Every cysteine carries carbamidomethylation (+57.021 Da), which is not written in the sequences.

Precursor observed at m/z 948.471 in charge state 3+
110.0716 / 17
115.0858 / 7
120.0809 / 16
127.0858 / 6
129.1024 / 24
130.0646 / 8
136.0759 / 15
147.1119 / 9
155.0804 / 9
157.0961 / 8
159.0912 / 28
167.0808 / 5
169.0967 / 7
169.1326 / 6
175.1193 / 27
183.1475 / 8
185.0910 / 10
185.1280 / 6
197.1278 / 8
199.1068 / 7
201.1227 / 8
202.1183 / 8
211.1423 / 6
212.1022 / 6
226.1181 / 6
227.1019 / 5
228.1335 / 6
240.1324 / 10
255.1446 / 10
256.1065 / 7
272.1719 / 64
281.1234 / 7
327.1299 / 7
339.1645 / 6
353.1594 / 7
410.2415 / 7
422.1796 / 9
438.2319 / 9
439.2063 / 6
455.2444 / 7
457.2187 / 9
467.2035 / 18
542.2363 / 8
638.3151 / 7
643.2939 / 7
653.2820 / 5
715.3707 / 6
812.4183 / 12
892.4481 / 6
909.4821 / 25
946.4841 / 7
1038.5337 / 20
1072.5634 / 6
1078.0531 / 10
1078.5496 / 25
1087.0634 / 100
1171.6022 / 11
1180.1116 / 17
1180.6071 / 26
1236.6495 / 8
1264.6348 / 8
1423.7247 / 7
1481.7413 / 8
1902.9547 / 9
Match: GGPSWWPPSGVVRGGPSSWPPSGVAEPR
ID confidence: 90%
Alternatives: none in contention
Modifications: none | Formula: C130H187N37O36 | Matched intensity: 69% | Measured neutral mass: 2842.391 Da | Order taken from the database: G1-P3, S4-W5, P8-S9, G10-G14, G15-W19, S22-E26
Annotation:
y22++	1087.0634
y2	272.1719
Imm-W	159.0912
y1	175.1193
y23++ M+1	1180.6071
y9	909.4821
y10-NH3	1078.5496
int. GV-CO	129.1024
y21++	1038.5337
b5-H2O	467.2035
y23++	1180.1116
y8	812.4183
y23-NH3++	1171.6022
y22-H2O++	1078.0531
y2-NH3	255.1446
int. PS	185.0910
int. PPSGV	438.2319
int. GP	155.0804
int. GV	157.0961
y24-NH3++	1264.6348
b4-H2O	281.1234
y9++	455.2444
y14	1423.7247
y19++	946.4841
int. EP-CO	199.1068
int. GP-CO	127.0858
int. PPSG	339.1645
int. GVA	228.1335
y7	715.3707
y9-NH3	892.4481
b3	212.1022
b6-H2O	653.2820
int. EP	227.1019
int. PS-H2O	167.0808

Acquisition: Recorded for this sample: run type: standard. Fragmentation technique: HCD. The peptides are synthetic standards.